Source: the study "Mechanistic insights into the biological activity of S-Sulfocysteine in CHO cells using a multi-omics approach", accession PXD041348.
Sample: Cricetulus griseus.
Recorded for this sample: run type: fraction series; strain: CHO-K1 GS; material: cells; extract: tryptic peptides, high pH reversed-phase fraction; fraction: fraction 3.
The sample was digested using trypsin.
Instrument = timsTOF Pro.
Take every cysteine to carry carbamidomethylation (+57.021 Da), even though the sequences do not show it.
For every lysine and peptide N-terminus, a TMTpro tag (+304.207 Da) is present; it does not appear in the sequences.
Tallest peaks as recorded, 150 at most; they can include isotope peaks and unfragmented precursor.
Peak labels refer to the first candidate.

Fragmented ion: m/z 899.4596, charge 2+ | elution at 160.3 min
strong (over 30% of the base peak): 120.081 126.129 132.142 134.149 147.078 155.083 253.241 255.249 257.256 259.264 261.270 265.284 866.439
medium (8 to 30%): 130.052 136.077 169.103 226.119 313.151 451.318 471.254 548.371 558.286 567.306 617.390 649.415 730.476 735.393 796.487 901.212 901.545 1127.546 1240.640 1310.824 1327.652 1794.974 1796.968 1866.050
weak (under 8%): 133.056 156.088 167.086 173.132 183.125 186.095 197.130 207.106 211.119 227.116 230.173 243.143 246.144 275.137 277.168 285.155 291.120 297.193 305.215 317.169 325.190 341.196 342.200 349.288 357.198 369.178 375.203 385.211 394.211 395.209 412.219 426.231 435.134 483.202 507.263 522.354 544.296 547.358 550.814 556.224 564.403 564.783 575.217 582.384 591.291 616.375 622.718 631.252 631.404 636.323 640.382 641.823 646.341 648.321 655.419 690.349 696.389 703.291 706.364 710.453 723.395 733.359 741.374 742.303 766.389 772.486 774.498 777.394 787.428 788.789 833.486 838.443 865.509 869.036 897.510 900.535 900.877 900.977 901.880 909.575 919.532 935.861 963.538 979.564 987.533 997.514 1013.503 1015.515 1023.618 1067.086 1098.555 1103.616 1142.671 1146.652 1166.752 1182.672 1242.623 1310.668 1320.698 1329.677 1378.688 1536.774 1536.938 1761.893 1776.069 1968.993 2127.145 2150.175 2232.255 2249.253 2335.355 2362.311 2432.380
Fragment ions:
| m/z | ion |
|---|---|
| 147.078 | y(1) +Q |
| 246.144 | y(2) +V |
| 471.254 | y(5) +PGA |
| 558.286 | y(6) +S |
| 567.306 | b(2) +FD |
| 735.393 | b(4) +PA |
| 866.439 | b(5) +M |
| 1013.503 | b(6) +F |
| 1127.546 | b(7) +N |
| 1240.640 | b(8) +I |
| 1327.652 | b(9) +S |
| 646.341 | b(3)-H2O |
| 838.443 | a(5) |
| 120.081 | imm(F) |
| 305.215 | whole tag |
| 126.129 | reporter |
| 132.142 | reporter |
| 134.149 | reporter |
Call: FDPAMFNISPGAVQ - confident, 99%
Mods: only the fixed ones; Explained intensity: 28%; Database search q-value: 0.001; Taxon: Cricetulus griseus; Measured neutral mass: 1796.905 Da; Order not shown by the fragments: F1-D2, P3-A4, P10-A12